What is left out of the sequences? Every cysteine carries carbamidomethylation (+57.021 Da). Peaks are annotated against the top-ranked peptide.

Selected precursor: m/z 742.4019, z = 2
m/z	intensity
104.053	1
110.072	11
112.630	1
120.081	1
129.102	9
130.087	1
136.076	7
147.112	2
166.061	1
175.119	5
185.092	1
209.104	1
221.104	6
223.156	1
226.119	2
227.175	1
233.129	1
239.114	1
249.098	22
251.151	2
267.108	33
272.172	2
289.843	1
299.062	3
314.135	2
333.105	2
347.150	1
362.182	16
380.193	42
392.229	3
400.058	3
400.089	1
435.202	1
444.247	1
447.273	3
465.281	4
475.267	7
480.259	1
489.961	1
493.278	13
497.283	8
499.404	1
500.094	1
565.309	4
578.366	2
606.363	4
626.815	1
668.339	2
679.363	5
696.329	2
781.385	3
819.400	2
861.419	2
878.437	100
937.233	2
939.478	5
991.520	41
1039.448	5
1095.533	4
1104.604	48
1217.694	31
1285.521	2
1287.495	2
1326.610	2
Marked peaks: 110.072 [imm H] | 136.076 [imm Y] | 175.119 [y1] | 185.092 [internal-PS] | 223.156 [internal-HL-28] | 227.175 [internal-LL] | 239.114 [a2] | 249.098 [b2-18] | 251.151 [internal-HL] | 267.108 [b2] | 314.135 [internal-PSE] | 362.182 [b3-18] | 380.193 [b3] | 435.202 [y3-17] | 465.281 [a4] | 475.267 [b4-18] | 493.278 [b4] | 565.309 [y4] | 578.366 [a5] | 606.363 [b5] | 781.385 [y6] | 878.437 [y7] | 991.520 [y8] | 1104.604 [y9] | 1217.694 [y10]
Possible sequences:
#1 EHLLLPSEINYR (0.99)
PTMs: none; Monoisotopic mass: 1482.7831 Da; Bonds covered: 7 of 11; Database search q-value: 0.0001; Observed mass: 1482.789 Da; Order taken from the database: E1-H2, S7-E8, I9-Y11

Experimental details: The sample material stems from Schistosoma mansoni. Recorded for this sample: material: esophageal fragment; time: adult, 45 days after mouse infection. Protein cleavage by trypsin.